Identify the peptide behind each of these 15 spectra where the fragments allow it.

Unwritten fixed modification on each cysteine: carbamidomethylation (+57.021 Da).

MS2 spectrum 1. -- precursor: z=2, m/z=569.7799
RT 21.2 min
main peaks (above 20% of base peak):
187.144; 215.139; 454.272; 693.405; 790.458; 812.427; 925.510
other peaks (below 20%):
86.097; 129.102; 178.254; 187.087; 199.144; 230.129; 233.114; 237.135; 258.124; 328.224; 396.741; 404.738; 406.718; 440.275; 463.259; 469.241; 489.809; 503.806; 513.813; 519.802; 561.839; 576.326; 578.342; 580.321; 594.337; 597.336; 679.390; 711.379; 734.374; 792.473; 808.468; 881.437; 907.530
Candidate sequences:
#1 AWFNEKSKE | 90%
Mass error: -0.2 ppm | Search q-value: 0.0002 | Species: Homo sapiens
Assigned peaks:
a2	230.129
y4-18^2	237.135
b2	258.124
y6	734.374
y7	881.437

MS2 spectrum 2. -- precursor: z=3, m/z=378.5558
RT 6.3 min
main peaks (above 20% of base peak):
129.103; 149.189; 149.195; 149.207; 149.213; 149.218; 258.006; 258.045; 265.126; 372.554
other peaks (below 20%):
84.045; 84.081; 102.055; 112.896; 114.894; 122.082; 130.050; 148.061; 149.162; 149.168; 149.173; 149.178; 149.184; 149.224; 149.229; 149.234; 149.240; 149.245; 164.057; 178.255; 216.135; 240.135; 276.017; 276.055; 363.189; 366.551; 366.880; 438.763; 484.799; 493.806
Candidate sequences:
#1 EKKKEKSKE | 90%
Mass error: +0.3 ppm | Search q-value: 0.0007 | Species: Homo sapiens
Assigned peaks:
immonium E-18	84.045
immonium K-17	84.081
a1	102.055
y1-18	130.050
y1	148.061
b2-18	240.135
y3	363.189
parent-18^3	372.554
y7^2	438.763
b8-18^2	484.799
b8^2	493.806

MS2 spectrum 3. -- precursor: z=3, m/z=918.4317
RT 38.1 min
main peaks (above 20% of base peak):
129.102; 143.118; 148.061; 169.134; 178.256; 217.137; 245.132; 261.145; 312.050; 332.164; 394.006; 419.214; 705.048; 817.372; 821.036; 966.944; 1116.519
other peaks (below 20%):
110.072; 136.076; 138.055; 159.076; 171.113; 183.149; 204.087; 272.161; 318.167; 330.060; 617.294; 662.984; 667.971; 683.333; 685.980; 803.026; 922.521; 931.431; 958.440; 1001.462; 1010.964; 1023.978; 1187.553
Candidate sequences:
#1 IMSPLYQDEAPKGTEASSGTEAATGLE | 60%
Assigned peaks:
immonium Y	136.076
y1	148.061
a2	217.137
b2	245.132
y2	261.145
internal TGL	272.161
y3	318.167
b3	332.164
y4	419.214
internal PLYQD	617.294
b8-17	931.431
b20-17^2	1023.978

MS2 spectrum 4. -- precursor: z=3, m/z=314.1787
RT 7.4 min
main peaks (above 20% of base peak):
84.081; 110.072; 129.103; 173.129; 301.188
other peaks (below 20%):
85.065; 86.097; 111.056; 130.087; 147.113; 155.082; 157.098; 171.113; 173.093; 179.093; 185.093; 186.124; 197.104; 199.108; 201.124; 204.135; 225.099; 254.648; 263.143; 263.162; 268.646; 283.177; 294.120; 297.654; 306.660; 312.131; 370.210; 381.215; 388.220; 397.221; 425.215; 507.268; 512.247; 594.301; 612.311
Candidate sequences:
#1 KSLSHSPGK | 99%
Mass error: +0.5 ppm | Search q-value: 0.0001
Assigned peaks:
immonium K-17	84.081
immonium L/I	86.097
immonium H	110.072
y1-18	129.103
y1-17	130.087
y1	147.113
y2-18	186.124
b2-17	199.108
y2	204.135
y5^2	263.143
b5-17^2	268.646
y3-18	283.177
internal SHS-18	294.120
y6-18^2	297.654
y3	301.188
y6^2	306.660
internal SHS	312.131
y4-18	370.210
y4	388.220
internal SLSH	425.215
y5-18	507.268
y6-18	594.301
y6	612.311

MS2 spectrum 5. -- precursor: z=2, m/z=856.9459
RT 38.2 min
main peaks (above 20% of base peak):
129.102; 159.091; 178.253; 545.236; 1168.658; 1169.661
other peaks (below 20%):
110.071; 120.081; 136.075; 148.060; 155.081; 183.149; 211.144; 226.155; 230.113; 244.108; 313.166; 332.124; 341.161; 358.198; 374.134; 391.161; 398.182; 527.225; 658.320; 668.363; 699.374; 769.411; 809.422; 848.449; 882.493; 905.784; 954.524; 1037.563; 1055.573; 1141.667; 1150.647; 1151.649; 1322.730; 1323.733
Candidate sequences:
#1 ASKPKDVDLTLPGWGE | 90%
Mass error: -0.5 ppm | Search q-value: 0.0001
Assigned peaks:
y1	148.060
internal PG	155.081
immonium W	159.091
internal LP-28	183.149
internal LP	211.144
internal KP	226.155
internal GW	244.108
internal PGW	341.161
y3	391.161
internal PGWG	398.182
y5-18	527.225
y5	545.236
y6	658.320
internal PKDVDL	668.363
b9	954.524
b10-18	1037.563
b10	1055.573
b11-18	1150.647
b11-18+i	1151.649
b11	1168.658
b11+i	1169.661
b13	1322.730
b13+i	1323.733

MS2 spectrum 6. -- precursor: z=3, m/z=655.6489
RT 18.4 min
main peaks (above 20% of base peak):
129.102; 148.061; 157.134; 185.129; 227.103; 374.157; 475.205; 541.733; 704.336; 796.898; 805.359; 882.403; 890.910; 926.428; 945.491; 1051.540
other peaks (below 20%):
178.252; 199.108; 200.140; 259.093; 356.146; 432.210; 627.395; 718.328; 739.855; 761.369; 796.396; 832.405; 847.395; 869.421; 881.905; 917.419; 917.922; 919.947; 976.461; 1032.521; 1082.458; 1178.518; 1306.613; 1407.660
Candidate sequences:
#1 IASGFRQGGASQSDKTPEE | 99%
Mass error: +0.7 ppm | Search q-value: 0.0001 | Species: Homo sapiens
Assigned peaks:
y1	148.061
a2	157.134
b2	185.129
internal TP	199.108
internal PE	227.103
y2-18	259.093
y3-18	356.146
y3	374.157
internal SDKT	432.210
y4	475.205
y6	718.328
b16^2	796.396
b16^2+i	796.898
y7	805.359
y16^2	847.395
y17-18^2	881.905
y17-17^2	882.403
y17^2	890.910
y18-18^2	917.419
y18-17^2	917.922
y18^2	926.428
b10	945.491
b11	1032.521

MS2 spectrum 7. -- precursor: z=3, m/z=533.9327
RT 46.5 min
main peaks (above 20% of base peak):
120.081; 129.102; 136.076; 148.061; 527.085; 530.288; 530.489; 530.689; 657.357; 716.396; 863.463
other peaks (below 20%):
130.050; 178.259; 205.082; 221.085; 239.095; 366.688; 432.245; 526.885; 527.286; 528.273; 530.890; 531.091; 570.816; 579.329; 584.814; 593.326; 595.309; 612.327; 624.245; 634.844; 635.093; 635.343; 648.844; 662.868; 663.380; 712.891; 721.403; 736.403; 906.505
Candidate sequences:
#1 TMNNYLFGERLLE | 90%
Mass error: -0.0 ppm | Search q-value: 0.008 | Species: Homo sapiens
Assigned peaks:
immonium F	120.081
y1-18	130.050
immonium Y	136.076
y1	148.061
b5	624.245
y6	716.396
y7	863.463

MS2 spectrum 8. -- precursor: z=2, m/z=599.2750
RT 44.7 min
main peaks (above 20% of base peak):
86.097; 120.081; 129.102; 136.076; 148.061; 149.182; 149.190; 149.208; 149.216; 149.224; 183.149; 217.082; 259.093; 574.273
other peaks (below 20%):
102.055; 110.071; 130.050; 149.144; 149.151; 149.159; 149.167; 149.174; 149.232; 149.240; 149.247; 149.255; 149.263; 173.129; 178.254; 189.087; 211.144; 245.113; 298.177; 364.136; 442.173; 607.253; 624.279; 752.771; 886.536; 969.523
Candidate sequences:
#1 GAFSNFPISEE | 90%
Mass error: +0.4 ppm | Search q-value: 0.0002
Assigned peaks:
immonium L/I	86.097
immonium E	102.055
immonium F	120.081
y1-18	130.050
y1	148.061
y2-18	259.093
internal PIS	298.177
y3	364.136
y5	574.273
b6-17	607.253
b6	624.279

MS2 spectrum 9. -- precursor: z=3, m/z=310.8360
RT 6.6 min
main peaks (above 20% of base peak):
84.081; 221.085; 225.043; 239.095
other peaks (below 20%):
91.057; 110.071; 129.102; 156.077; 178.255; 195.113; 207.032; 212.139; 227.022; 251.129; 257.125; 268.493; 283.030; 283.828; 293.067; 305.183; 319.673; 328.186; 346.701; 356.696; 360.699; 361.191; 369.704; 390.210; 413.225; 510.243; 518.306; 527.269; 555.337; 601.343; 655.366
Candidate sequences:
#1 KM(ox)KNRTH | 90%
Mass error: -0.4 ppm | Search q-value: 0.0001 | Species: Homo sapiens
Assigned peaks:
immonium K-17	84.081
immonium H	110.071
y1	156.077
b2-64	212.139
b4-17^2	251.129
y2	257.125
y5-17^2	319.673
y5^2	328.186
y3	413.225
y4-17	510.243
y4	527.269
y5	655.366

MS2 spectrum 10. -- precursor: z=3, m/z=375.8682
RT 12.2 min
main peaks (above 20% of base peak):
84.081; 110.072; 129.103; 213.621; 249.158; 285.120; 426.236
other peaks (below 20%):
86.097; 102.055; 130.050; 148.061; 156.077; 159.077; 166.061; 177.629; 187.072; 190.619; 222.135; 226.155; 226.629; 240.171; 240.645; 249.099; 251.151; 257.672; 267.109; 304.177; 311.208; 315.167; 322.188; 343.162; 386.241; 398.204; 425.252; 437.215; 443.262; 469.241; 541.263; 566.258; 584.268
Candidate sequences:
#1 KKADVDAIHE | 99%
Mass error: +0.2 ppm | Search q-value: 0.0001 | Species: Homo sapiens
Assigned peaks:
immonium K-17	84.081
immonium L/I	86.097
immonium E	102.055
immonium H	110.072
b2^2	129.103
y1-18	130.050
y1	148.061
internal AD-28	159.077
internal AD	187.072
b4-17^2	213.621
b4^2	222.135
b2-17	240.171
internal IH	251.151
y2-18	267.109
y2	285.120
b3-17	311.208
internal KAD	315.167
internal AIH	322.188
y3	398.204
b4-18	425.252
b4-17	426.236
internal DAIH	437.215
b4	443.262
y4	469.241
y5-18	566.258
y5	584.268

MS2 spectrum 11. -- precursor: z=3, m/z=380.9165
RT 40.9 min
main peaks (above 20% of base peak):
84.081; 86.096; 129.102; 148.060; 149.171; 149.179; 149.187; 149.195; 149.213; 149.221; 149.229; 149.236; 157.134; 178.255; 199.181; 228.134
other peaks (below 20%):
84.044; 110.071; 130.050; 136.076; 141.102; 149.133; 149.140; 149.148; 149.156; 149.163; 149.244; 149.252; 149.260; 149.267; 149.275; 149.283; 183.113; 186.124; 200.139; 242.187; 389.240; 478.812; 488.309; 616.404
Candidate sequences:
#1 ALLNIKVKLE | 99%
Mass error: -0.1 ppm | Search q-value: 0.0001 | Species: Homo sapiens
Assigned peaks:
immonium E-18	84.044
immonium K-17	84.081
immonium L/I	86.096
y1-18	130.050
y1	148.060
a2	157.134
y3	389.240
y8^2	478.812
y4	488.309
y5	616.404

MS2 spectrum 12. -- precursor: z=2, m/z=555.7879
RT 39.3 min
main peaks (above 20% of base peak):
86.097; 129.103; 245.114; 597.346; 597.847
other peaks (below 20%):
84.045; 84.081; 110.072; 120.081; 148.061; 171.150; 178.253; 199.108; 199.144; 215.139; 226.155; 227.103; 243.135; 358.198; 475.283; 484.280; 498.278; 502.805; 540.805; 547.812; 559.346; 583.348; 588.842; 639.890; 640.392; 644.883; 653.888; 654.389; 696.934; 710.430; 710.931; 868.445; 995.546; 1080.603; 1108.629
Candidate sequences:
#1 LEEILHDLE | 80%
Assigned peaks:
immonium E-18	84.045
immonium L/I	86.097
immonium H	110.072
y1	148.061
a2	215.139
b2	243.135
y7	868.445

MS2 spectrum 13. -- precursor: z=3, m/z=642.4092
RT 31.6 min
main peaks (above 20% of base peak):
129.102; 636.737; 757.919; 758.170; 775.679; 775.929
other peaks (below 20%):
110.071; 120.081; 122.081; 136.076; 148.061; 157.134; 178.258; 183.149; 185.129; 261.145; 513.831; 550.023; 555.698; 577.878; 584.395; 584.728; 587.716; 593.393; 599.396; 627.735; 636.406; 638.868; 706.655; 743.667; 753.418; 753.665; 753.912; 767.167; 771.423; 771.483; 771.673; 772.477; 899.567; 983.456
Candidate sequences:
#1 GRVRTKTVKKAARVIIE | 90%
Mass error: -0.0 ppm | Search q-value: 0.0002 | Species: Homo sapiens
Assigned peaks:
y1	148.061
y2	261.145
b9^2	513.831
b10^2	577.878
parent-18^3	636.406
parent-17^3	636.737
y8	899.567

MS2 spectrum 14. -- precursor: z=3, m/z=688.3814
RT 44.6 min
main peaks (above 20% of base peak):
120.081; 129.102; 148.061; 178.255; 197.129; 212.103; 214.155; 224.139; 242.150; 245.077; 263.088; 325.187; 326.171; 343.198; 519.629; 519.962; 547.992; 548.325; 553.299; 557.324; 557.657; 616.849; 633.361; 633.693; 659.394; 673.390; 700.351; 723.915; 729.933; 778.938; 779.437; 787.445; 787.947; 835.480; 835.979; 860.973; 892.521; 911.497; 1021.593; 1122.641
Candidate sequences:
#1 QLTPGVVYVRHLPNLLDE | 90%
Mass error: +0.6 ppm | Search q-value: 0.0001 | Species: Homo sapiens
Assigned peaks:
y1	148.061
internal PN	212.103
a2	214.155
b2-18	224.139
b2	242.150
y2-18	245.077
y2	263.088
b3-18	325.187
b3-17	326.171
b3	343.198
b10-18^2	548.325
internal PNLLD	553.299
b10^2	557.324
b11-18^2	616.849
b12-18^2	673.390
y6	700.351
b14-18^2	778.938
b14-17^2	779.437
b14^2	787.947
b15-18^2	835.480
b15-17^2	835.979
y15^2	860.973
b16-17^2	892.521
y16^2	911.497

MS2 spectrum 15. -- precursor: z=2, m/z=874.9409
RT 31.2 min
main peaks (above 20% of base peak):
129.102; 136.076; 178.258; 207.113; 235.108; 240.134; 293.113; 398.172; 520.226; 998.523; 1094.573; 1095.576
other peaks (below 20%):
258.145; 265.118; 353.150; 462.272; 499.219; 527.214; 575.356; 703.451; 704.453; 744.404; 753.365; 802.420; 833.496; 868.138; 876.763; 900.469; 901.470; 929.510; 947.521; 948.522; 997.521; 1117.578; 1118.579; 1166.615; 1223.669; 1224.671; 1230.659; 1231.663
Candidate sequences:
#1 SFYEKPPPGLIKEDE | 99%
Mass error: +0.2 ppm | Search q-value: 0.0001 | Species: Homo sapiens
Assigned peaks:
immonium Y	136.076
a2	207.113
b2	235.108
b3	398.172
internal PPPGL	462.272
a4	499.219
y4	520.226
b4	527.214
internal PPPGLI	575.356
y8	900.469
y9	997.521
y9+i	998.523
y10	1094.573

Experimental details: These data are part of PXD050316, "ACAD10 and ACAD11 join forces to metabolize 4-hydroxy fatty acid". The sample was prepared from Homo sapiens. The study examines how ACAD10 and ACAD11 metabolize 4-hydroxy fatty acids and how ACAD10 is internally cleaved during maturation. This dataset contains proteomic analysis of HA-tagged ACAD10 pulled down from HepG2 cells, used to map the internal cleavage site of ACAD10 by searching with trypsin or GluC (semi-specific) digestion settings. The protease used was Glu-C. The instrument was Orbitrap Fusion Lumos, and the fragmentation method was HCD.